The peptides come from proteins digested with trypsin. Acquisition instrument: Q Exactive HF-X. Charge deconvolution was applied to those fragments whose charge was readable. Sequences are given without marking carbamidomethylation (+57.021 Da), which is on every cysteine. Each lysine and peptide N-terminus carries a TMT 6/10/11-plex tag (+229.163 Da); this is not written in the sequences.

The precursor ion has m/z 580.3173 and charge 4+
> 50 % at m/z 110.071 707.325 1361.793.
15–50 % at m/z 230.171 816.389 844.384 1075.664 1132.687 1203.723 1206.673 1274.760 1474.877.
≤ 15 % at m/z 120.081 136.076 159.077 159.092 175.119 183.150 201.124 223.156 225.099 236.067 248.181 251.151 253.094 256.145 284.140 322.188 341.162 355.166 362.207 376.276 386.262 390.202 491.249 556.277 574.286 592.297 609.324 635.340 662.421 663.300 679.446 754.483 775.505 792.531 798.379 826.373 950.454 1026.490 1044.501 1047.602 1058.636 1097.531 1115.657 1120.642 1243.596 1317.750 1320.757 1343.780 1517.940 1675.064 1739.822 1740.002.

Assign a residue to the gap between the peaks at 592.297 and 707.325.
With a residue mass of 115.027, aspartate (D) matches the gap of 115.028.

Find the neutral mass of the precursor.
Mass (neutral) 2317.240 Da, computed as (m/z − 1.00728) × 4.

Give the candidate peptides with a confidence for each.
CTTDHISAAGPWLKFR [almost certain, 99%]

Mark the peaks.
110.071: immonium H
120.081: immonium F
159.077: int. SA
159.092: immonium W
175.119: y1
201.124: int. IS
223.156: int. HI-CO
225.099: int. DH-CO
230.171: tag ion
251.151: int. HI
253.094: int. DH
256.145: int. PW-CO
284.140: int. PW
322.188: y2
341.162: int. GPW
362.207: a1
390.202: b1
491.249: b2
574.286: b3-H2O
592.297: b3
662.421: y3-NH3
679.446: y3
707.325: b4
754.483: int. PWLK
775.505: y4-NH3
792.531: y4
816.389: a5
826.373: b5-H2O
844.384: b5
1026.490: b7-H2O
1044.501: b7
1058.636: y6-NH3
1075.664: y6
1097.531: b8-H2O
1115.657: y7-NH3
1132.687: y7
1203.723: y8
1243.596: b10
1274.760: y9
1343.780: y10-H2O
1361.793: y10
1474.877: y11